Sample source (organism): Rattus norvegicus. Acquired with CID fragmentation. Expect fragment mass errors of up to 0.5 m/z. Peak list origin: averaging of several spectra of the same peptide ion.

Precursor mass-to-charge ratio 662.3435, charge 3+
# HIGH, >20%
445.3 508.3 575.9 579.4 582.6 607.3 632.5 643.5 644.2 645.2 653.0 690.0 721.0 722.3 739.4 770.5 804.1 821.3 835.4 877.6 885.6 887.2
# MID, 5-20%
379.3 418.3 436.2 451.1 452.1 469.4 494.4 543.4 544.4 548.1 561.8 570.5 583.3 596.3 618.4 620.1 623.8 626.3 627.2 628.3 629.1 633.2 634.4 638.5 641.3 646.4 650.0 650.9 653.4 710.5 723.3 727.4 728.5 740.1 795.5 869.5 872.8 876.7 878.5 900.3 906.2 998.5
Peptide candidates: {"KQLVAGINYYLDVEM[+15.9949]GR": "99%"}
PTMs: oxidation on M15
Calculated monoisotopic mass: 1984.0088 Da
Bond coverage: 10 of 16
Protein match: Cystatin-C (Cst3, P14841)
Position in protein: 74-90
Order not shown by the fragments: K1-V4, A5-I7, N8-Y9
Annotation: 379.3 y3; 508.3 y4; 607.3 y5; 722.3 y6; 835.4 y7; 998.5 y8; 638.5 y10++; 469.4 b4; 710.5 b7; 494.4 b9++; 575.9 b10++; 632.5 b11++; 690.0 b12++; 739.4 b13++; 804.1 b14++; 877.6 b15++; 906.2 b16++; 579.4 b6-H2O